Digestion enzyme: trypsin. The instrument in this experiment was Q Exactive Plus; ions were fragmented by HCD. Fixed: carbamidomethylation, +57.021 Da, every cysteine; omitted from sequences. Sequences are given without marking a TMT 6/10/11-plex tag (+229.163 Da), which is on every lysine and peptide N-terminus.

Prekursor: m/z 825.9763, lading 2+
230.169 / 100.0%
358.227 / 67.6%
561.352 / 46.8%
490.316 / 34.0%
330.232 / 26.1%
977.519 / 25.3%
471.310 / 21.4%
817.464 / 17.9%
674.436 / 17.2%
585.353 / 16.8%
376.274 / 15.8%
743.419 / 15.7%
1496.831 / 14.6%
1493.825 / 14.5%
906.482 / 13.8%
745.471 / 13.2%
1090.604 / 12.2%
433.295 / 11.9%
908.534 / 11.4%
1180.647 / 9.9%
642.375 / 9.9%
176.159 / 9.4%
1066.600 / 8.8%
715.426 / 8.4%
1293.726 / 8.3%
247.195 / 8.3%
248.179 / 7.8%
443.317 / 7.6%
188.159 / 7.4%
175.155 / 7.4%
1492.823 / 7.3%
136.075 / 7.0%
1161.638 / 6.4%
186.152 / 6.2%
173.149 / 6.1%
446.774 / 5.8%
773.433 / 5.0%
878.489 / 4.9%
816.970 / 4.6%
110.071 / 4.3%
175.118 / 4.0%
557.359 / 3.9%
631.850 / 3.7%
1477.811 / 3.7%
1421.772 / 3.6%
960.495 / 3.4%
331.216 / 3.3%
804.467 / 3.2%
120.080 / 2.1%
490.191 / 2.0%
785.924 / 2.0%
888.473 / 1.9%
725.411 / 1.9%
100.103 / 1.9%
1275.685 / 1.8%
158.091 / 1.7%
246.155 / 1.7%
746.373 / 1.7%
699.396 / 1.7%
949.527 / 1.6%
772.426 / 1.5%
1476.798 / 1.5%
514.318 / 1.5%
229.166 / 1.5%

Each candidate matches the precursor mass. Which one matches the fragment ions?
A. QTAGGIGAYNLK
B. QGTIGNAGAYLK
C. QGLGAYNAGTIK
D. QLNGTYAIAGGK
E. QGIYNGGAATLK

D.

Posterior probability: 0.99
Fragment ions: 376.274 y1 | 433.295 y2 | 490.316 y3 | 561.352 y4 | 674.436 y5 | 745.471 y6 | 908.534 y7 | 1066.600 y9 | 1180.647 y10 | 1293.726 y11 | 358.227 b1 | 471.310 b2 | 585.353 b3 | 642.375 b4 | 743.419 b5 | 906.482 b6 | 977.519 b7 | 1090.604 b8 | 1161.638 b9 | 1275.685 b11 | 725.411 b5-H2O | 888.473 b6-H2O | 960.495 b7-NH3 | 330.232 a1 | 443.317 a2 | 557.359 a3 | 715.426 a5 | 878.489 a6 | 949.527 a7 | 816.970 precursor-H2O++ | 817.464 precursor-NH3++ | 136.075 imm(Y) | 230.169 tag ion